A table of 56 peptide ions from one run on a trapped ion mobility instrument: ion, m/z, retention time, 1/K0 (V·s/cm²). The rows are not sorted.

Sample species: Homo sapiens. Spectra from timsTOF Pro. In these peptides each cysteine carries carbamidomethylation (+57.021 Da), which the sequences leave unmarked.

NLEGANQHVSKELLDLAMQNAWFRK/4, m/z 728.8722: 97.2 min, 1/K0 0.939
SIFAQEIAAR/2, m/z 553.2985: 64.9 min, 1/K0 0.848
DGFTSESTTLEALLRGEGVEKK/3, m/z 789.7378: 95.3 min, 1/K0 1.028
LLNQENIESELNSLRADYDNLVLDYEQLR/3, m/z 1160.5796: 116.1 min, 1/K0 1.077
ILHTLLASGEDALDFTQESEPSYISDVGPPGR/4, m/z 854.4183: 101.5 min, 1/K0 1.016
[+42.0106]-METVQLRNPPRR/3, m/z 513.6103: 51.3 min, 1/K0 0.768
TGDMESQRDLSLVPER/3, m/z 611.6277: 60.6 min, 1/K0 0.823
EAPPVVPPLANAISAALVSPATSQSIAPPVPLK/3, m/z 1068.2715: 113.5 min, 1/K0 1.240
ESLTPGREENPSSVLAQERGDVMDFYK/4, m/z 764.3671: 89.6 min, 1/K0 0.974
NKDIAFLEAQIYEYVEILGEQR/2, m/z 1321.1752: 114.9 min, 1/K0 1.334
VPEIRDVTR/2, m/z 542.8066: 42.1 min, 1/K0 0.860
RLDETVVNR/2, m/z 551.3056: 35.7 min, 1/K0 0.851
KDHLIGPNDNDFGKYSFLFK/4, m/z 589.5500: 87.2 min, 1/K0 0.852
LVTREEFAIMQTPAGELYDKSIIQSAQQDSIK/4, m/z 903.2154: 96.8 min, 1/K0 1.093
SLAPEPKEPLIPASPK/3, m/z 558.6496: 63.2 min, 1/K0 0.844
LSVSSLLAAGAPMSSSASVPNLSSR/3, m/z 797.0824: 99.7 min, 1/K0 0.963
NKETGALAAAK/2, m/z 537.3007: 12.7 min, 1/K0 0.835
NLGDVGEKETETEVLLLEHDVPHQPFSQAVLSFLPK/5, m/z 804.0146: 110.3 min, 1/K0 1.007
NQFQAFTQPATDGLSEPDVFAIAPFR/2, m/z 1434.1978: 109.6 min, 1/K0 1.390
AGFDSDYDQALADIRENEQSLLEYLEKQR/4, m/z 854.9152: 112.3 min, 1/K0 1.029
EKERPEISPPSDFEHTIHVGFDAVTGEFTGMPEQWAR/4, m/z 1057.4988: 103.9 min, 1/K0 0.994
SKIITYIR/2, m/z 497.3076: 43.1 min, 1/K0 0.832
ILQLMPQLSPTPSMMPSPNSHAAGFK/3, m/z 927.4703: 96.3 min, 1/K0 1.014
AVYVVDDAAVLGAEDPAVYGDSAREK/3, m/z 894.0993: 89.0 min, 1/K0 1.072
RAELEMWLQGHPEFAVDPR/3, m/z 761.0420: 90.5 min, 1/K0 0.956
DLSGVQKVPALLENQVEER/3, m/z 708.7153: 90.4 min, 1/K0 0.967
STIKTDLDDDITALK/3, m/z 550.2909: 74.9 min, 1/K0 0.821
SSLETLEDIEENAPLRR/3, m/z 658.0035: 86.8 min, 1/K0 0.896
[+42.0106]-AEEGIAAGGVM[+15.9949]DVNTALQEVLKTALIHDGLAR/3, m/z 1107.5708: 116.7 min, 1/K0 1.322
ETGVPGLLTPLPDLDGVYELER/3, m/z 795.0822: 110.3 min, 1/K0 0.933
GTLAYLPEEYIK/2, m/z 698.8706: 88.6 min, 1/K0 0.996
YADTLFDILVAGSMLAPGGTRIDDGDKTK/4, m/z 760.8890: 110.6 min, 1/K0 0.951
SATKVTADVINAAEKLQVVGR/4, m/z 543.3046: 86.2 min, 1/K0 0.815
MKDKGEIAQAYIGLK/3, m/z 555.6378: 55.3 min, 1/K0 0.801
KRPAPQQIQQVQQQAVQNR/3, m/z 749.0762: 41.8 min, 1/K0 0.876
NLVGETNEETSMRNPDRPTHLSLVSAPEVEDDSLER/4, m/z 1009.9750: 79.7 min, 1/K0 1.017
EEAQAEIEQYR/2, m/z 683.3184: 50.5 min, 1/K0 0.938
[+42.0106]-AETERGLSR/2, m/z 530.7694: 35.7 min, 1/K0 0.853
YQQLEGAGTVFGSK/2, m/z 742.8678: 65.1 min, 1/K0 0.979
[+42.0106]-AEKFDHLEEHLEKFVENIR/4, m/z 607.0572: 99.8 min, 1/K0 0.887
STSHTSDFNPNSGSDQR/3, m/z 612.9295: 17.3 min, 1/K0 0.773
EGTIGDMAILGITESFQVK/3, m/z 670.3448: 109.6 min, 1/K0 0.949
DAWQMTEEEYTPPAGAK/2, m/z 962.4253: 78.2 min, 1/K0 1.092
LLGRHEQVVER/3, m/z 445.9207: 32.7 min, 1/K0 0.817
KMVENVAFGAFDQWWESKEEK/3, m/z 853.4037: 95.6 min, 1/K0 1.072
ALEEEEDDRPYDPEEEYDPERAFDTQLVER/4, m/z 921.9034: 90.4 min, 1/K0 0.931
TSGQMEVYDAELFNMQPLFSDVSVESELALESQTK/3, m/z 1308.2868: 118.6 min, 1/K0 1.252
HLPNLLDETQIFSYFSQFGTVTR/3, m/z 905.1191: 113.8 min, 1/K0 0.967
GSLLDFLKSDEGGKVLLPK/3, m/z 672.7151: 98.0 min, 1/K0 0.955
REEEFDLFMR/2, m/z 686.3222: 78.3 min, 1/K0 0.942
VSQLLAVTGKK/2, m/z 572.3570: 42.4 min, 1/K0 0.904
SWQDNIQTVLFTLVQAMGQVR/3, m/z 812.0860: 119.1 min, 1/K0 1.047
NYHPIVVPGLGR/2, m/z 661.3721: 64.6 min, 1/K0 0.946
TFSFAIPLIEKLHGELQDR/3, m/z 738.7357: 103.0 min, 1/K0 0.962
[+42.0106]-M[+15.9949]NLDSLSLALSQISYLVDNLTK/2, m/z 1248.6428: 119.4 min, 1/K0 1.449
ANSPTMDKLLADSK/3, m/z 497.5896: 55.0 min, 1/K0 0.805